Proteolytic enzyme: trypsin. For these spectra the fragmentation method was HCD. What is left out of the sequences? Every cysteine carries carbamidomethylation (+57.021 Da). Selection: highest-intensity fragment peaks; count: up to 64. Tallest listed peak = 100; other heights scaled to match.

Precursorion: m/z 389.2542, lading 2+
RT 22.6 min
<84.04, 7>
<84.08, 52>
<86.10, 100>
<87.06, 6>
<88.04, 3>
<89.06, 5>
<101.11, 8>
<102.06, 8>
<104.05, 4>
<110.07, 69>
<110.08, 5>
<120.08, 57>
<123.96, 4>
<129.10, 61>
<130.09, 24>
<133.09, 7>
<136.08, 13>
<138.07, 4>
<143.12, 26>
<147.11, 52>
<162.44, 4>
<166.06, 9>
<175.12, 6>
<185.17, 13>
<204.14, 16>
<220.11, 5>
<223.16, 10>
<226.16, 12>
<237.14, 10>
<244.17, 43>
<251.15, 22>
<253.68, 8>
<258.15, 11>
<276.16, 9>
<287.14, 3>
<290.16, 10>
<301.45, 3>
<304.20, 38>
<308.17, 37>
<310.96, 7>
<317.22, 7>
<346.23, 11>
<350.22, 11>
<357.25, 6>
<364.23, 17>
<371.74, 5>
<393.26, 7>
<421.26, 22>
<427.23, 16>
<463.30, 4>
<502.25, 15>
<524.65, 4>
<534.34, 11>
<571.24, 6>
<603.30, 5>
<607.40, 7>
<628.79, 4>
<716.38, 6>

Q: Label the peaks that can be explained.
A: 86.10 is immonium L/I, 110.07 is immonium H, 129.10 is y1-H2O+, 147.11 is y1+, 84.08 is immonium K-NH3, 244.17 is y2+, 304.20 is y5++, 308.17 is b3+, 143.12 is a2+, 130.09 is y1-NH3+, 421.26 is b4+, 251.15 is internal LH, 364.23 is internal LHI, 226.16 is y2-H2O+, 534.34 is b5+, 223.16 is internal LH-CO, 290.16 is b3-H2O+, 101.11 is immonium K, 607.40 is y5+, 393.26 is a4+, 357.25 is y3+

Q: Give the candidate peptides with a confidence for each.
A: GLHILPK, near certain, 98%